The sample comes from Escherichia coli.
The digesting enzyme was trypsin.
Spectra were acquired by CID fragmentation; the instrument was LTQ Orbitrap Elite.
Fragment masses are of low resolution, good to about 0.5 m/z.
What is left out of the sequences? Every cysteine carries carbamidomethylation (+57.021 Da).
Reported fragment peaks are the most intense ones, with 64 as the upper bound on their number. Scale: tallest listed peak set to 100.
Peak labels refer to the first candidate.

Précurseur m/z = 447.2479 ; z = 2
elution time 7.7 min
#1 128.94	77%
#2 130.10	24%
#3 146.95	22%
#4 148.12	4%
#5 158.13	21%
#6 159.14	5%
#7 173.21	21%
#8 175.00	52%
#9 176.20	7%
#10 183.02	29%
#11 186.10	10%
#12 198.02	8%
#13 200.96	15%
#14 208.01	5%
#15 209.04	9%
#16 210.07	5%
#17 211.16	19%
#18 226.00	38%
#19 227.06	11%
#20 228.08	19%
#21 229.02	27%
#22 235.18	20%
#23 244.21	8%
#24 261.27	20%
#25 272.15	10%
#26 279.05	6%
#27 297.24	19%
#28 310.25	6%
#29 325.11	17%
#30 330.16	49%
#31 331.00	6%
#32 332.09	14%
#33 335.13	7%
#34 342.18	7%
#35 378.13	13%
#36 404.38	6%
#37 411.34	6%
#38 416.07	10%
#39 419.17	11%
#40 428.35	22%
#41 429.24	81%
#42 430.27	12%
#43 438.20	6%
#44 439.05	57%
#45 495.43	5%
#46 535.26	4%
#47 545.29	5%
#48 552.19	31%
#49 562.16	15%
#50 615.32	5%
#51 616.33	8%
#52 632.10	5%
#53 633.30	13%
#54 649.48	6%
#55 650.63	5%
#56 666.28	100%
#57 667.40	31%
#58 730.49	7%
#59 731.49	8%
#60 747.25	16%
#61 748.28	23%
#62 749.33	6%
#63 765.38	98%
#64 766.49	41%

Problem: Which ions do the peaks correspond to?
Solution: 146.95: y1+ | 332.09: y3+ | 552.19: y5+ | 666.28: y6+ | 765.38: y7+ | 228.08: b2+ | 342.18: b3+ | 562.16: b5+ | 633.30: b6+ | 747.25: b7+ | 535.26: y5-NH3+ | 748.28: y7-NH3+ | 211.16: b2-NH3+ | 325.11: b3-NH3+ | 545.29: b5-NH3+ | 615.32: b6-H2O+ | 616.33: b6-NH3+ | 438.20: precursor-H2O++ | 667.40: y6+ iso1 | 749.33: y7-NH3+ iso1 | 766.49: y7+ iso1

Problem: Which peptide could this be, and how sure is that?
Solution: KVNGYANK
Confidence in the match: near certain, 99%
Lower-ranked matches: none